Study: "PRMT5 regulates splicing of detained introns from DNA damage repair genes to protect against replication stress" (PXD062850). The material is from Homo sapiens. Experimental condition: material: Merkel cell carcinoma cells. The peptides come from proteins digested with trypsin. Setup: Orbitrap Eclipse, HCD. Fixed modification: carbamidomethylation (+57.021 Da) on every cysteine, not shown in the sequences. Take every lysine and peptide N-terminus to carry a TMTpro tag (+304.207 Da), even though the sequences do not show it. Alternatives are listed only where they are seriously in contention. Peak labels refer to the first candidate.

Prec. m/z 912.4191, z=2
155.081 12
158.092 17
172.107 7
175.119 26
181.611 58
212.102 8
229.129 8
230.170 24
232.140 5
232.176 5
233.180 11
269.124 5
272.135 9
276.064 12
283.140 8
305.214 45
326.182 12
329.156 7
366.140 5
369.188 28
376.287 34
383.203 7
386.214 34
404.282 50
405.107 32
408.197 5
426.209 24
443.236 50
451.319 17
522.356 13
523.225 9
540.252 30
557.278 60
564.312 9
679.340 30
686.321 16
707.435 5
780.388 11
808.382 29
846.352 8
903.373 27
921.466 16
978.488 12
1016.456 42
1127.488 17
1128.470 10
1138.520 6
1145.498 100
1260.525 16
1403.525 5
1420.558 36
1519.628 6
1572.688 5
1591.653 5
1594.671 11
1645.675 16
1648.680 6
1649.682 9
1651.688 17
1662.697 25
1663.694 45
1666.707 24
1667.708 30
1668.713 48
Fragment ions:
mz,ion
155.081,internal GP
158.092,y1-NH3+
175.119,y1+
212.102,internal GPG
232.140,y2+
269.124,internal NGP
272.135,y3-NH3+
276.064,internal CD
305.214,intact tag
369.188,y4-NH3+
376.287,a1+
386.214,y4+
404.282,b1+
405.107,internal CDE
426.209,y5-NH3+
443.236,y5+
540.252,y6-NH3+
557.278,y6+
564.312,b2+
679.340,b3+
686.321,y7+
780.388,a4+
808.382,b4+
846.352,y8+
903.373,y9+
921.466,b5+
978.488,b6+
1016.456,y10+
1127.488,y11-H2O+
1128.470,y11-NH3+
1138.520,b7+
1145.498,y11+
1260.525,y12+
1403.525,y13-NH3+
1420.558,y13+
Ranked matches:
  VCDELGCENGPGGR [99%]
Modified residues: only the fixed ones; Molecular formula: C66[13C]7H119N21[15N]2O27S2; Explained intensity: 66%; Bonds covered: 12 of 13; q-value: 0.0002; Taxon: Homo sapiens; Residues the ladder does not order: P11-G12